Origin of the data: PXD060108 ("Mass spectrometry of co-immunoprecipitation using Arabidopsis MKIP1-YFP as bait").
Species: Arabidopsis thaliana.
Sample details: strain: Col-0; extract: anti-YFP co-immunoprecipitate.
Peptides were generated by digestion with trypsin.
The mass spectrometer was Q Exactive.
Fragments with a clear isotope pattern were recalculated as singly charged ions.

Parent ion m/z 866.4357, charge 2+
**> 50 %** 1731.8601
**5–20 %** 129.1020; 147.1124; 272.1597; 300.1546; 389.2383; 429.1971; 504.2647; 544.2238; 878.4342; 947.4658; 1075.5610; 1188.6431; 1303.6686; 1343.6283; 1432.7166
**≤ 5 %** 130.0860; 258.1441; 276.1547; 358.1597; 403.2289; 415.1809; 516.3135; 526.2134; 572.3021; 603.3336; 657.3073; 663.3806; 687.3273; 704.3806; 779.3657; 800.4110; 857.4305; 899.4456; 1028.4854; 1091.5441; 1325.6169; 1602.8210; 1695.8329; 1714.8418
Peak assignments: y(1)-H2O (129.1020), y(1)-NH3 (130.0860), y(1) (147.1124), y(2)-H2O (258.1441), a(3) (272.1597), y(2) (276.1547), b(3) (300.1546), internal-LED (358.1597), y(3) (389.2383), internal-GLED (415.1809), b(4) (429.1971), y(4) (504.2647), b(5)-H2O (526.2134), b(5) (544.2238), y(5) (603.3336), b(6) (657.3073), y(6) (704.3806), p-H2O^2 (857.4305), b(8) (899.4456), y(8) (947.4658), b(9) (1028.4854), y(9) (1075.5610), y(10) (1188.6431), y(11) (1303.6686), b(12)-H2O (1325.6169), b(12) (1343.6283), y(12) (1432.7166), y(14) (1602.8210), p (1731.8601)
Peptide candidates: {"(ac)-SGLEDIKNETVDLEK": "high"}
Chemical formula: C73H122N18O30
Mass error: -0.3 ppm
Backbone bonds with an ion: 13 of 14
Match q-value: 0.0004
From protein: ATPase 1, plasma membrane-type (AHA1, P20649)
Precursor neutral mass: 1730.857 Da